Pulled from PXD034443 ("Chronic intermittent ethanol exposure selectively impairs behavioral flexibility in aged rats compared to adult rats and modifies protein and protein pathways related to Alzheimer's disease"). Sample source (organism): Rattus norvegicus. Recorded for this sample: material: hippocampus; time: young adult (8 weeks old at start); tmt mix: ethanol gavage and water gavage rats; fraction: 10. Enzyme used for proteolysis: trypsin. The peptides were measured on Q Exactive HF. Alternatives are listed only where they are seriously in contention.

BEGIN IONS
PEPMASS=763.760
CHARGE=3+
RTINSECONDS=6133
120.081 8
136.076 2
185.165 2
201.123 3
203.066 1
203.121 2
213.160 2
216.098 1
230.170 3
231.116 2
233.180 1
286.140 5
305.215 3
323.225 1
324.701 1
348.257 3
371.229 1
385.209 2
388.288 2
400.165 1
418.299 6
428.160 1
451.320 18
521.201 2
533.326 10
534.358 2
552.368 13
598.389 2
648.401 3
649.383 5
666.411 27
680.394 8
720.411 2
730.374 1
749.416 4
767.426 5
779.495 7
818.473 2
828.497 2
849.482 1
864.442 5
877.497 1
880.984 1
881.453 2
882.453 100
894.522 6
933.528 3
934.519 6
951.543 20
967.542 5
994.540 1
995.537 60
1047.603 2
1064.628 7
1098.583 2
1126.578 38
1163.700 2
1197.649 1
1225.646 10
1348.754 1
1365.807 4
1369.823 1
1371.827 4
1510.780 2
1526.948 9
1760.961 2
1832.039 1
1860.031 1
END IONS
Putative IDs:
* (tmtpro)-IDFSDIMVLGDINTK(tmtpro) (prob. 0.99)
Molecular formula: C90[13C]14H171N19[15N]4O31S; Theoretical neutral mass: 2288.2583 Da; Intensity explained: 88%; Residues the ladder does not order: none
Assigned peaks:
451.320 y(1)
552.368 y(2)
666.411 y(3)
779.495 y(4)
894.522 y(5)
951.543 y(6)
1064.628 y(7)
1163.700 y(8)
418.299 b(1)
533.326 b(2)
680.394 b(3)
767.426 b(4)
882.453 b(5)
995.537 b(6)
1126.578 b(7)
1225.646 b(8)
1510.780 b(11)
534.358 y(2)-H2O
648.401 y(3)-H2O
649.383 y(3)-NH3
324.701 y(3)-H2O 2+
877.497 y(5)-NH3
933.528 y(6)-H2O
934.519 y(6)-NH3
1047.603 y(7)-NH3
749.416 b(4)-H2O
864.442 b(5)-H2O
967.542 a(6)
1098.583 a(7)
1197.649 a(8)
185.165 int VL-CO
203.066 int SD
203.121 int MV-CO
213.160 int VL
216.098 int NT
231.116 int MV
286.140 int LGD
385.209 int VLGD
120.081 F immonium
305.215 cleaved tag